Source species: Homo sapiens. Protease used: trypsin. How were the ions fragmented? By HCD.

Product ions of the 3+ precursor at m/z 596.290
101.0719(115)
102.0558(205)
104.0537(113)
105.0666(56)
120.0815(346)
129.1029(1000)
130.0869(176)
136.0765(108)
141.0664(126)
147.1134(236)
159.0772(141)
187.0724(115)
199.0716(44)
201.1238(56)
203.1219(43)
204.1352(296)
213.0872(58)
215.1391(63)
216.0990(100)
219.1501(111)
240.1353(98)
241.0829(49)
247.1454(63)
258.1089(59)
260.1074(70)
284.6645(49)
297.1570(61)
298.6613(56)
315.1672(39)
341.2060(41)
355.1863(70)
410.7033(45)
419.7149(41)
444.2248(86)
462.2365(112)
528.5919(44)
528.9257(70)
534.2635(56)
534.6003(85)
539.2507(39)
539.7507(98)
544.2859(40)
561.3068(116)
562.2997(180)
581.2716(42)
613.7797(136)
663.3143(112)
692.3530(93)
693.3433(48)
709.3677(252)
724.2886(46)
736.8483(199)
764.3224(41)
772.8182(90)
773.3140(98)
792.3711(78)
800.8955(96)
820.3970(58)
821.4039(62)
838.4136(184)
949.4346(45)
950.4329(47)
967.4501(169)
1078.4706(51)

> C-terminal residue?
Lysine, symbol K.

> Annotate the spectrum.
m/z 147.1134: y1
m/z 204.1352: y2
m/z 562.2997: y5
m/z 709.3677: y6
m/z 355.1863: y6 2+
m/z 838.4136: y7
m/z 967.4501: y8
m/z 613.7797: y10 2+
m/z 663.3143: y11 2+
m/z 736.8483: y12 2+
m/z 800.8955: y13 2+
m/z 534.2635: y13 3+
m/z 187.0724: b2
m/z 315.1672: b3
m/z 462.2365: b4
m/z 561.3068: b5
m/z 692.3530: b6
m/z 820.3970: b7
m/z 410.7033: b7 2+
m/z 539.7507: b9 2+
m/z 792.3711: b13 2+
m/z 129.1029: y1-H2O
m/z 130.0869: y1-NH3
m/z 950.4329: y8-NH3
m/z 539.2507: y9-H2O 2+
m/z 297.1570: b3-H2O
m/z 444.2248: b4-H2O
m/z 544.2859: b5-NH3
m/z 159.0772: a2
m/z 219.1501: FV-CO internal
m/z 247.1454: FV internal
m/z 258.1089: QE internal
m/z 260.1074: MQ internal
m/z 101.0719: immonium Q
m/z 102.0558: immonium E
m/z 104.0537: immonium M
m/z 120.0815: immonium F
m/z 534.6003: y13 3+ 13C

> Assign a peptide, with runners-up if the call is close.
{"GEKFVMQEEFSRDGK": 0.99}